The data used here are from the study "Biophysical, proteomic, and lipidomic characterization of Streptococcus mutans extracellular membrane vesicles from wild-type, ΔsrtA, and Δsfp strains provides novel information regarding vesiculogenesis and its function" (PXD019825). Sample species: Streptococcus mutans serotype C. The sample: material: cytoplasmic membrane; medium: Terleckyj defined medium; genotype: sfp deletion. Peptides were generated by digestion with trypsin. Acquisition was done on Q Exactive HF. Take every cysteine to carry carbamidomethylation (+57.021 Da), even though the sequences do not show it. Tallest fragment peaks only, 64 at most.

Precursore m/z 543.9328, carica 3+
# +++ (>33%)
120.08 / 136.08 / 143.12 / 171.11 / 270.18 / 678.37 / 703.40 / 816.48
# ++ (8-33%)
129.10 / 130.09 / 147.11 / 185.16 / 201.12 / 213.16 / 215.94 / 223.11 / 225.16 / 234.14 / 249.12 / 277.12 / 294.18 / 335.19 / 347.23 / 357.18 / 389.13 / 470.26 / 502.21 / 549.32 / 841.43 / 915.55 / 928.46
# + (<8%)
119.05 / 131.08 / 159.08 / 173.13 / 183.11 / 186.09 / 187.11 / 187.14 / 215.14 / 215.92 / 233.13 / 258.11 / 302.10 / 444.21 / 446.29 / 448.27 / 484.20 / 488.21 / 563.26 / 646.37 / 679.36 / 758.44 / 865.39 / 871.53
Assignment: LSADDVTSYETITSK 99%
Mods: none
Molecular formula: C69H112N16O29
Calculated mass: 1628.7781 Da
Mass error: -0.9 ppm
Share of listed intensity explained: 33%
Backbone bonds with an ion: 10 of 14
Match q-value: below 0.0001
Taxon: Streptococcus mutans
Observed mass: 1628.777 Da
Residues the ladder does not order: L1-S2, A3-D5, V6-T7
Ions assigned: y1-H2O at 129.10 | y1-NH3 at 130.09 | imm Y at 136.08 | y1 at 147.11 | a2 at 173.13 | b2-H2O at 183.11 | b2 at 201.12 | y2 at 234.14 | ADD internal at 302.10 | y3 at 335.19 | SADD internal at 389.13 | y4 at 448.27 | b5-H2O at 484.20 | b5 at 502.21 | y5 at 549.32 | y6 at 678.37 | y7 at 841.43 | y8 at 928.46
Probably co-isolated: GLVIGAEVLSK, charge 2, m/z 543.33; its peaks: b2 at 171.11 | b3 at 270.18 | y3 at 347.23 | y4 at 446.29 | y6 at 646.37 | y7 at 703.40 | y8 at 816.48 | y9 at 915.55